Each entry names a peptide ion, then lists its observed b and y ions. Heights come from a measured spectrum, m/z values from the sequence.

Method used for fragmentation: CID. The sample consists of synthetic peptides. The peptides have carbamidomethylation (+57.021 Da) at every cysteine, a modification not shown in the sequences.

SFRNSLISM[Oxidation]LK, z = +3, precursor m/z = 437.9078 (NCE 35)
130.602	2	y2²⁺
147.113	3	y1
304.178	2	y5²⁺
391.209	22	b3
407.232	32	y3
453.246	13	b8²⁺
461.257	3	y8²⁺
494.264	611	y4
505.252	35	b4
526.763	12	b9²⁺
539.308	71	y9²⁺
583.305	9	b10²⁺
592.284	46	b5
607.348	999	y5
612.842	9	y10²⁺
705.368	225	b6
720.432	14	y6
807.464	1	y7
818.452	6	b7
905.484	1	b8
921.507	1	y8
1052.519	1	b9

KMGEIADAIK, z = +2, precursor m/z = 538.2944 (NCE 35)
259.153	2	y5²⁺
260.143	83	b2
260.197	83	y2
280.149	3	b5²⁺
315.668	4	b6²⁺
315.695	4	y6²⁺
317.164	8	b3
331.234	305	y3
373.181	47	b7²⁺
408.700	18	b8²⁺
408.727	18	y8²⁺
446.207	85	b4
446.261	85	y4
465.242	4	b9²⁺
474.247	97	y9²⁺
517.298	106	y5
559.291	37	b5
630.328	187	b6
630.382	187	y6
745.355	408	b7
759.425	44	y7
816.392	901	b8
816.446	901	y8
929.476	395	b9
947.487	999	y9

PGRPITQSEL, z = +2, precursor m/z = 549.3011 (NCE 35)
261.145	14	y2
261.163	14	b5²⁺
311.183	119	b3
348.177	44	y3
375.716	104	b7²⁺
408.235	2	b4
419.233	118	b8²⁺
472.264	2	y8²⁺
476.235	54	y4
483.754	999	b9²⁺
500.775	3	y9²⁺
521.319	179	b5
577.283	40	y5
622.367	53	b6
690.367	2	y6
750.426	259	b7
787.420	76	y7
837.458	110	b8
943.521	6	y8
966.500	61	b9
1000.542	10	y9

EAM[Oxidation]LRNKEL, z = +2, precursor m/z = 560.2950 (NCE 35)
201.087	7	b2
252.145	1	y4²⁺
261.145	37	y2
309.157	1	b5²⁺
330.195	143	y5²⁺
348.122	44	b3
386.737	6	y6²⁺
389.239	60	y3
430.226	46	b7²⁺
460.255	147	y7²⁺
461.206	8	b4
494.748	999	b8²⁺
495.774	240	y8²⁺
617.308	50	b5
659.383	89	y5
731.350	58	b6
772.468	84	y6
859.445	219	b7
919.503	20	y7
988.488	6	b8
990.540	2	y8

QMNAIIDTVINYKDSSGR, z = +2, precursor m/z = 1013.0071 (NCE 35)
319.172	19	y3
374.149	28	b3
406.204	310	y4
445.186	71	b4
521.231	253	y5
558.270	138	b5
569.796	12	y10²⁺
620.320	89	y11²⁺
649.326	213	y6
671.354	51	b6
677.833	36	y12²⁺
734.376	141	y13²⁺
786.381	132	b7
790.918	61	y14²⁺
810.409	34	b14²⁺
812.390	243	y7
826.436	103	y15²⁺
883.458	301	y16²⁺
887.429	39	b8
897.441	9	b16²⁺
926.433	706	y8
986.498	160	b9
1039.517	876	y9
1099.582	45	b10
1138.585	281	y10
1213.625	27	b11
1239.633	999	y11
1354.660	937	y12
1376.688	33	b12
1467.744	907	y13
1504.783	21	b13
1580.828	215	y14
1619.810	105	b14
1651.865	53	y15
1706.842	13	b15
1765.908	30	y16
1793.874	6	b16
1850.895	9	b17
1896.948	4	y17

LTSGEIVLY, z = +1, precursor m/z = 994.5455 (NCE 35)
295.165	4	y2
302.171	1	b3
359.193	9	b4
394.234	7	y3
488.235	76	b5
507.318	17	y4
601.319	222	b6
636.360	10	y5
693.382	9	y6
700.388	764	b7
780.414	37	y7
813.472	999	b8
881.461	3	y8

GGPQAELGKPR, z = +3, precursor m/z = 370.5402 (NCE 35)
115.050	44	b2
175.119	5	y1
200.637	2	y3²⁺
212.103	18	b3
229.148	31	y4²⁺
272.172	26	y2
285.690	90	y5²⁺
340.162	46	b4
350.211	82	y6²⁺
385.730	269	y7²⁺
400.267	3	y3
411.199	19	b5
449.759	201	y8²⁺
457.288	12	y4
498.285	999	y9²⁺
526.796	3	y10²⁺
540.241	13	b6
570.372	5	y5
653.325	3	b7
699.415	1	y6
710.347	1	b8
770.452	2	y7
838.442	1	b9

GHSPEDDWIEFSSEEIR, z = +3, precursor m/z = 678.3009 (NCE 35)
195.088	4	b2
209.126	2	y3²⁺
282.120	14	b3
288.203	117	y2
312.125	9	b6²⁺
317.164	20	y5²⁺
360.680	21	y6²⁺
417.246	220	y3
434.214	166	y7²⁺
462.678	115	b8²⁺
498.735	118	y8²⁺
508.215	18	b5
519.220	608	b9²⁺
546.288	334	y4
555.277	82	y9²⁺
583.741	788	b10²⁺
623.242	72	b6
633.320	718	y5
648.317	201	y10²⁺
657.275	853	b11²⁺
700.791	485	b12²⁺
705.830	22	y11²⁺
720.352	544	y6
738.269	73	b7
744.307	234	b13²⁺
763.344	15	y12²⁺
808.829	328	b14²⁺
827.865	42	y13²⁺
867.421	534	y7
873.350	483	b15²⁺
876.392	31	y14²⁺
919.908	45	y15²⁺
924.348	194	b8
929.892	999	b16²⁺
996.463	408	y8
1037.432	232	b9
1109.547	26	y9
1166.475	137	b10
1295.627	6	y10
1313.543	8	b11
1400.575	3	b12

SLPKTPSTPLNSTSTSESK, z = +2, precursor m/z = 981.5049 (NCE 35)
363.187	1	y3
426.271	9	b4
450.219	13	y4
455.256	1	b9²⁺
511.798	2	b10²⁺
527.257	102	y10²⁺
527.319	102	b5
551.267	8	y5
612.335	37	b12²⁺
624.372	2	b6
626.307	3	y12²⁺
638.299	12	y6
706.375	5	b14²⁺
711.404	8	b7
718.349	8	y14²⁺
739.347	14	y7
756.899	2	b15²⁺
768.873	35	y15²⁺
800.415	5	b16²⁺
812.451	26	b8
826.379	29	y8
832.921	18	y16²⁺
864.936	7	b17²⁺
881.447	999	y17²⁺
908.452	21	b18²⁺
909.504	6	b9
940.422	42	y9
1022.588	9	b10
1053.506	3	y10
1136.631	15	b11
1150.559	175	y11
1223.663	5	b12
1251.606	33	y12
1324.711	10	b13
1338.638	31	y13
1411.743	6	b14
1435.691	702	y14
1512.790	12	b15
1536.739	170	y15
1599.822	5	b16
1664.834	13	y16
1728.865	22	b17
1761.886	11	y17
1815.897	5	b18

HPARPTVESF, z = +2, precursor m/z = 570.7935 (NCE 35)
166.086	36	y1
235.119	300	b2
253.118	140	y2
280.159	3	b5²⁺
306.156	9	b3
330.682	4	b6²⁺
380.217	25	b7²⁺
382.161	20	y3
444.738	202	b8²⁺
453.738	6	y8²⁺
462.257	52	b4
481.229	4	y4
488.254	355	b9²⁺
502.264	999	y9²⁺
559.310	7	b5
582.277	1	y5
660.358	9	b6
679.330	87	y6
759.426	69	b7
835.431	73	y7
888.469	103	b8
906.468	385	y8
975.501	15	b9
1003.521	766	y9

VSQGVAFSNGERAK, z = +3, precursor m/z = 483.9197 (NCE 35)
147.113	3	y1
187.108	78	b2
218.150	2	y2
252.150	3	y4²⁺
280.661	10	y5²⁺
315.166	12	b3
337.683	7	y6²⁺
372.188	18	b4
374.251	24	y3
381.199	26	y7²⁺
454.733	52	y8²⁺
490.251	39	y9²⁺
503.294	5	y4
539.786	75	y10²⁺
542.293	9	b6
560.315	10	y5
568.296	358	y11²⁺
616.805	4	b12²⁺
632.326	999	y12²⁺
652.323	21	b13²⁺
674.358	5	y6
675.842	706	y13²⁺
689.362	4	b7
761.390	8	y7
776.394	1	b8
890.437	2	b9
908.458	2	y8
979.496	1	y9
1076.501	1	b11
1078.564	1	y10
1232.602	1	b12

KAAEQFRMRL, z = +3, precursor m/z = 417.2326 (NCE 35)
132.102	6	y1
136.092	1	b3²⁺
200.139	3	b2
210.125	1	y3²⁺
264.642	1	b5²⁺
271.176	3	b3
288.176	7	y4²⁺
288.203	7	y2
338.177	3	b6²⁺
361.710	5	y5²⁺
400.219	13	b4
419.243	2	y3
425.739	44	y6²⁺
481.747	3	b8²⁺
490.261	20	y7²⁺
525.779	196	y8²⁺
528.278	2	b5
559.798	18	b9²⁺
561.298	999	y9²⁺
575.345	10	y4
675.346	1	b6
722.413	1	y5
962.488	1	b8

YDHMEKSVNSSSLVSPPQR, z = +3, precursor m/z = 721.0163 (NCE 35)
249.145	24	y4²⁺
274.102	16	b4²⁺
279.098	12	b2
303.178	25	y2
342.195	24	y6²⁺
400.230	46	y3
402.671	13	b6²⁺
416.156	61	b3
442.253	66	y8²⁺
446.187	34	b7²⁺
495.721	38	b8²⁺
497.283	715	y4
529.285	38	y10²⁺
547.197	65	b4
552.743	43	b9²⁺
584.315	999	y5
586.307	89	y11²⁺
596.259	81	b10²⁺
639.775	134	b11²⁺
676.240	180	b5
679.357	169	y13²⁺
683.291	953	b12²⁺
683.383	953	y6
739.833	484	b13²⁺
743.405	39	y14²⁺
789.367	968	b14²⁺
796.468	169	y7
804.334	73	b6
807.926	72	y15²⁺
832.883	924	b15²⁺
873.446	135	y16²⁺
881.409	55	b16²⁺
883.500	214	y8
891.367	36	b7
929.936	27	b17²⁺
941.976	58	y17²⁺
970.532	64	y9
990.435	72	b8
993.965	66	b18²⁺
1057.564	43	y10
1104.478	51	b9
1171.607	16	y11
1191.510	26	b10
1270.675	7	y12
1278.542	21	b11
1357.707	4	y13
1478.658	5	b13
1577.726	2	b14
1761.811	3	b16